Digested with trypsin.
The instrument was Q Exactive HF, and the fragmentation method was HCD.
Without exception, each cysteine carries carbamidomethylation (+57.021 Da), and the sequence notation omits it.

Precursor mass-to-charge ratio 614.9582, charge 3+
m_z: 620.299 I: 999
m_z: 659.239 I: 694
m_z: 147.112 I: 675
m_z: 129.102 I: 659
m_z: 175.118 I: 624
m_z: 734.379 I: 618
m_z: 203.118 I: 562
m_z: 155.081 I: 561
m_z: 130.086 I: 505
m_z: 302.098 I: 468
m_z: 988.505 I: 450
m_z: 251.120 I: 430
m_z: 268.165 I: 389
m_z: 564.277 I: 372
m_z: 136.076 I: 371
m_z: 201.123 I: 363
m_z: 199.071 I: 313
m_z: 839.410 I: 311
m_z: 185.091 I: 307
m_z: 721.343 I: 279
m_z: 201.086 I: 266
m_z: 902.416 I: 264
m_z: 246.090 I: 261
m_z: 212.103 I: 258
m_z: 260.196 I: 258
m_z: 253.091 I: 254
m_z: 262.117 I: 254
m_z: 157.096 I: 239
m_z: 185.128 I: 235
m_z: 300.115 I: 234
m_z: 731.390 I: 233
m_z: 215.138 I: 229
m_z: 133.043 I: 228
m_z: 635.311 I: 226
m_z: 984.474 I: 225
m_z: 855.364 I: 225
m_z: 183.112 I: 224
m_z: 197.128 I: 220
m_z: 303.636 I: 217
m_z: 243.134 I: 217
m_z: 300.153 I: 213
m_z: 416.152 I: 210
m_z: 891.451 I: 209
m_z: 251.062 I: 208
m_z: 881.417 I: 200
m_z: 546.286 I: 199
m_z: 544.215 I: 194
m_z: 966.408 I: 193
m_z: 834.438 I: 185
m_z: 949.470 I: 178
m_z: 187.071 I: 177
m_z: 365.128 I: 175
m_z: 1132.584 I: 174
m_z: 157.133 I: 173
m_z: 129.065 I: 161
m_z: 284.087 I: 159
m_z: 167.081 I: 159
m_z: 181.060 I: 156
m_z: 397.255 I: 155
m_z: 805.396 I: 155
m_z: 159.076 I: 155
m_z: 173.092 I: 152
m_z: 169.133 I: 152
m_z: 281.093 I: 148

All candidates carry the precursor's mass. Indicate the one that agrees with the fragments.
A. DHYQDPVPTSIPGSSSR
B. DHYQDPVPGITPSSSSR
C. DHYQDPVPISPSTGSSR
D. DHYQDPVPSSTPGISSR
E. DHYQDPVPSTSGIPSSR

B, peptide DHYQDPVPGITPSSSSR. b and y ions with a match: 8 for A, 11 for B, 8 for C, 8 for D and 8 for E.

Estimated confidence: 99%
Interpreted peaks: 175.118 [y1 +R] | 620.299 [y6] | 721.343 [y7 +T] | 834.438 [y8 +I] | 891.451 [y9 +G] | 988.505 [y10 +P] | 253.091 [b2 +DH] | 416.152 [b3 +Y] | 544.215 [b4 +Q] | 659.239 [b5 +D] | 855.364 [b7 +PV] | 268.165 [int PGI] | 136.076 [imm Y]